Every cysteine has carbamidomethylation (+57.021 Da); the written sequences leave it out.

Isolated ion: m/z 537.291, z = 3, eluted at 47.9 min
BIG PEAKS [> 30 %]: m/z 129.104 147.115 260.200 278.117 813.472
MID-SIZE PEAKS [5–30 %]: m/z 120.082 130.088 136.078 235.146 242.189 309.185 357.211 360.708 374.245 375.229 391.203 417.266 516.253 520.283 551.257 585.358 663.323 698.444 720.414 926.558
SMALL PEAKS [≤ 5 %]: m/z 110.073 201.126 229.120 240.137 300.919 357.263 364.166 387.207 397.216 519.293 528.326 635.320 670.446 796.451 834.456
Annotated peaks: 147.115 -> y1 +K, 260.200 -> y2 +I, 720.414 -> y6, 360.708 -> y6(2+), 834.456 -> y7 +N, 240.137 -> b2 +[-17.0265]-QK, 516.253 -> b4 +EF, 663.323 -> b5 +F, 129.104 -> y1-18, 130.088 -> y1-17, 242.189 -> y2-18, 364.166 -> internal PEH, 110.073 -> immonium H, 120.082 -> immonium F
Proposed peptide: [-17.0265]-QKEFFINPEHPIK [70%]; alternatively [-17.0265]-QKEFFLNPEHPIK [30%]
I/L variants: identical fragment masses.
Observed mass: 1608.851 Da
Probable co-eluting peptide: RIFPAIDIK, 2+, precursor 536.84. Ions: 375.229 -> y3, 417.266 -> b3, 585.358 -> b5, 698.444 -> b6, 813.472 -> b7, 926.558 -> b8

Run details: The sample: material: bacterial cells; medium: meat simulation medium; time: exponential growth phase. Digestion protease: trypsin. Instrument and fragmentation method: Q Exactive HF-X, HCD.